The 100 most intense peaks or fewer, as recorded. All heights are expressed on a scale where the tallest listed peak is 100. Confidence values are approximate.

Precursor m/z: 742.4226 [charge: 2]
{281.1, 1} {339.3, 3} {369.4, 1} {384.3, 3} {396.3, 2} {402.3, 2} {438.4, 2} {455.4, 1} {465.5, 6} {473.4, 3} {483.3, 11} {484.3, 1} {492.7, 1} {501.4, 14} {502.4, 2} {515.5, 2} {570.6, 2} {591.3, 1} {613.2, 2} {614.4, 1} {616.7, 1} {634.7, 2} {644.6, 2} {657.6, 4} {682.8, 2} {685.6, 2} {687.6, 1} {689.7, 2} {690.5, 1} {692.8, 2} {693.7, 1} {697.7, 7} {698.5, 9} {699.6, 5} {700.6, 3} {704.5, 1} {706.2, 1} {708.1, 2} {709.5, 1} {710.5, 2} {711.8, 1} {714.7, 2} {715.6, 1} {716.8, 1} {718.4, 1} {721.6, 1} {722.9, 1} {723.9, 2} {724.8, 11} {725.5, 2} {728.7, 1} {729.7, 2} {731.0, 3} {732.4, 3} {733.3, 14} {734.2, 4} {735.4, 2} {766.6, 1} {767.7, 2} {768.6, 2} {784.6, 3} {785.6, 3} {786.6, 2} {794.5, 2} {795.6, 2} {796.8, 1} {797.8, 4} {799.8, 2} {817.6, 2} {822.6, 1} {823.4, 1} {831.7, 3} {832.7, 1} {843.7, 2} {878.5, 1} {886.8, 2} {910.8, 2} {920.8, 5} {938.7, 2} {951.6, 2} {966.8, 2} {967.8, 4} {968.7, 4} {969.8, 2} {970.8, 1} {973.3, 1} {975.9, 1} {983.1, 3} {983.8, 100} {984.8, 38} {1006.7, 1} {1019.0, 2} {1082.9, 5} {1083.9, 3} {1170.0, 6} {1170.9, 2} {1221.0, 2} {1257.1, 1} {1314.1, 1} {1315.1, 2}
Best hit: VAGSSVPELEVAVVK - 99%
Modifications: none | Molecular formula: C66H114N16O22 | Precursor mass error: +0.9 ppm | Explained intensity: 53% | Bond coverage: 6 of 14 | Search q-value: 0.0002 | Order not fixed by the main ion series: V1-A2, G3-S4, P7-L9, V11-K15
Assigned peaks: b5-H2O (384.3) | a6 (473.4) | b6-H2O (483.3) | b6-H2O M+1 (484.3) | b6 (501.4) | b6 M+1 (502.4) | y5 (515.5) | y6 (644.6) | y13++ (657.6) | parent-H2O++ (733.3) | y9 (983.8) | y9 M+1 (984.8) | y10 (1082.9) | y10 M+1 (1083.9) | y11 (1170.0) | y11 M+1 (1170.9)

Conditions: The material is from Selaginella moellendorffii. Conditions of this sample: run type: fraction series; material: green tissue; extract: native protein extract, size exclusion chromatography; fraction: SEC fraction 03. The digestion used trypsin. Instrument = Orbitrap Fusion Lumos. Fragment tolerance: 0.5 m/z.